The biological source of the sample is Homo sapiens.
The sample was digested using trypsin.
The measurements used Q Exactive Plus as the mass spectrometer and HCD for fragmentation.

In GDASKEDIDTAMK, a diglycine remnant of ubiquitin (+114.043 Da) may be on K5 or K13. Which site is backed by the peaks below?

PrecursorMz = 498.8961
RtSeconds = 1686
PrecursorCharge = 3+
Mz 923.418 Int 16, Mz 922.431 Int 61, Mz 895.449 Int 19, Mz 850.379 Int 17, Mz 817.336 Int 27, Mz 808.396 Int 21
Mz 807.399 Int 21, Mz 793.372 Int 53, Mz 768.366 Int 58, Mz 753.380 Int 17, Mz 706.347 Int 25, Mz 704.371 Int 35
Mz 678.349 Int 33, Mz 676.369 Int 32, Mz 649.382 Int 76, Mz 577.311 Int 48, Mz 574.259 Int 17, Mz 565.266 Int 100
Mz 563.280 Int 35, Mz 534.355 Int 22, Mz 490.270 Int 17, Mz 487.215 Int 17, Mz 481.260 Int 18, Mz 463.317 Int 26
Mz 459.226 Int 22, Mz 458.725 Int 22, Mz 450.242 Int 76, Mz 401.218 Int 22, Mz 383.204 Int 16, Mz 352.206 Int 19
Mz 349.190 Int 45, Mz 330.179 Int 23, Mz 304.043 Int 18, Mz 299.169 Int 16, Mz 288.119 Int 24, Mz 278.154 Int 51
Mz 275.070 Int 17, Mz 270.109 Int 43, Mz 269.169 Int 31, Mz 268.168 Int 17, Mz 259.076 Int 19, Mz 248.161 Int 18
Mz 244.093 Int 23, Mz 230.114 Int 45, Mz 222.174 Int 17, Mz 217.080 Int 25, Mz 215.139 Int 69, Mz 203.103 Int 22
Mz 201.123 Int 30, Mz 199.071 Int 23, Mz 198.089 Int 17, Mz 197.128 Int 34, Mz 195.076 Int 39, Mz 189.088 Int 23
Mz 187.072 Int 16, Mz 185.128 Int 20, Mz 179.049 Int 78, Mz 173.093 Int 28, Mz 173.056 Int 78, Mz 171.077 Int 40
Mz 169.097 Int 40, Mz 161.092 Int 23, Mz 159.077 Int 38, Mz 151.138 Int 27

Checked against y4 at 450.242, y5 at 565.266 and y8 at 922.431: K5 fits, no fit for K13. The position is K5, as in GDASK[GG]EDIDTAMK.

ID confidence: very strong
Identified fragments: 173.06 b2, 244.09 b3, 270.11 int. DTA-H2O, 278.15 y2, 288.12 int. DTA, 349.19 y3, 450.24 y4, 487.22 int. K[GG]ED, 565.27 y5, 678.35 y6, 793.37 y7, 817.34 b7, 922.43 y8